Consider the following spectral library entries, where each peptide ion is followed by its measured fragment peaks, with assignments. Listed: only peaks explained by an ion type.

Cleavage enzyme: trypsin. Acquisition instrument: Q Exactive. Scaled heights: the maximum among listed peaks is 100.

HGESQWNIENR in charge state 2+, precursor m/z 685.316
158.092 | 5 = y1-NH3
159.091 | 12 = W immonium
167.092 | 13 = a2
175.118 | 26 = y1
195.087 | 79 = b2
216.097 | 5 = int. SQ
228.133 | 10 = int. NI
272.134 | 12 = y2-NH3
289.160 | 40 = y2
306.118 | 35 = b3-H2O
324.130 | 22 = b3
393.152 | 4 = b4-H2O
401.175 | 5 = y3-NH3
418.202 | 16 = y3
514.264 | 5 = y4-NH3
521.209 | 5 = b5-H2O
531.286 | 11 = y4
539.220 | 10 = b5
645.326 | 21 = y5
676.303 | 22 = prec-H2O++
676.808 | 23 = prec-NH3++
725.295 | 3 = b6
831.409 | 29 = y6
839.339 | 5 = b7
952.410 | 4 = b8
959.459 | 11 = y7
1029.464 | 4 = y8-NH3
1046.502 | 34 = y8
1081.478 | 5 = b9
1157.510 | 13 = y9-H2O
1175.532 | 38 = y9
1215.541 | 14 = y10-NH3
1232.559 | 100 = y10
Match probability: 0.99

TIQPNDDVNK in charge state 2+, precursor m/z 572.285
187.144 | 100 = a2
212.103 | 2 = int. PN
215.139 | 18 = b2
226.119 | 3 = int. QP
230.078 | 2 = int. ND
242.150 | 3 = int. IQ
244.128 | 3 = y2-NH3
261.155 | 15 = y2
327.129 | 3 = int. PND
330.131 | 2 = int. DDV
343.197 | 8 = b3
360.225 | 7 = y3
442.157 | 12 = int. PNDD
456.214 | 8 = y8-H2O++
475.253 | 3 = y4
563.270 | 3 = prec-H2O++
590.271 | 3 = y5
704.312 | 10 = y6
784.341 | 3 = b7
801.372 | 50 = y7
911.417 | 4 = y8-H2O
912.405 | 25 = y8-NH3
Match probability: 0.99